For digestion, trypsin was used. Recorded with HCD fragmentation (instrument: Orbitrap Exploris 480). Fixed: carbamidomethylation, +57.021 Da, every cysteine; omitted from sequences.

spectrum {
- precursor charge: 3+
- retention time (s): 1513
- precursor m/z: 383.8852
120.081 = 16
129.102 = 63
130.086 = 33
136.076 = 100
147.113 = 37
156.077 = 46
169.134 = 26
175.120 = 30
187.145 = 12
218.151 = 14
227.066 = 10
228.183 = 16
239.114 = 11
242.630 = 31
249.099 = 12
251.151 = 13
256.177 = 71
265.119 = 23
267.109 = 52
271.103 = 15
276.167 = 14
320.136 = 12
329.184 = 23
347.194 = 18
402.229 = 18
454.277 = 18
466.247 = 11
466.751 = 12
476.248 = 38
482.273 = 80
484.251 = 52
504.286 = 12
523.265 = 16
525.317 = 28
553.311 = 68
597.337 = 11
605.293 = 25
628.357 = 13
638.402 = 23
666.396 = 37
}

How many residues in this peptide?
Residues: 10.

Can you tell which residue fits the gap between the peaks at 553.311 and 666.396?
Observed difference: 113.085. Matching residue: leucine or isoleucine (L/I). Residue mass: 113.084.

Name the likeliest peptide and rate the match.
RVPEAIHEAK - 99%

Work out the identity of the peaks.
y1 = 147.11; y2 = 218.15; y3 = 347.19; y4 = 484.25; y4++ = 242.63; y5 = 597.34; b2 = 256.18; b4 = 482.27; b5 = 553.31; b6 = 666.40; b7++ = 402.23; b8++ = 466.75; y1-H2O = 129.10; y1-NH3 = 130.09; y3-H2O = 329.18; b2-NH3++ = 120.08; a2 = 228.18; a4 = 454.28; a5 = 525.32; a6 = 638.40; int HE-CO = 239.11; int HE-H2O = 249.10; int IH = 251.15; int HE = 267.11

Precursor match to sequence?
We calculate m/z 383.8840, so the error is +3.1 ppm.